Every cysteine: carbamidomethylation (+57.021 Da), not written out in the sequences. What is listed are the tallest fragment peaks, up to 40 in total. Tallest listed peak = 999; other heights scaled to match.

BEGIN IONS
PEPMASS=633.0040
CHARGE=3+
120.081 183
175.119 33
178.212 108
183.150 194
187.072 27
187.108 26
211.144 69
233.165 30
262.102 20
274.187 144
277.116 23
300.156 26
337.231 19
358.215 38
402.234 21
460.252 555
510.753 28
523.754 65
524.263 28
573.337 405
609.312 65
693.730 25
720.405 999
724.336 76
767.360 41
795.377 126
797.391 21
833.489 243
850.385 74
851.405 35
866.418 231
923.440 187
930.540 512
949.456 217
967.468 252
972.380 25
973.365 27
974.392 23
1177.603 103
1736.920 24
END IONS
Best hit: VSVWHDAATPIFLGEVR
P(correct): 0.99
Molecular formula: C88H133N23O24 | Calculated mass: 1895.9894 Da | Precursor error: +0.4 ppm | Cleavages seen: 12 of 16 | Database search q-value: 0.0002 | Measured neutral mass: 1895.990 Da
Interpreted peaks: 120.081 is imm F, 175.119 is y1, 183.150 is internal PI-28, 187.072 is internal DA, 187.108 is b2, 211.144 is internal PI, 274.187 is y2, 300.156 is internal LGE, 358.215 is internal PIF, 460.252 is y4, 523.754 is b10-18(2+), 573.337 is y5, 609.312 is b5, 720.405 is y6, 724.336 is b6, 795.377 is b7, 833.489 is y7, 866.418 is b8, 930.540 is y8, 949.456 is b9-18, 967.468 is b9, 1177.603 is b11

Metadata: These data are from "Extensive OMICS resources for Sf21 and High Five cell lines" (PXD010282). Species listed for the study: Spodoptera frugiperda and Trichoplusia ni. Digest: trypsin. Where isotope peaks gave a fragment's charge, it was converted to its singly charged m/z.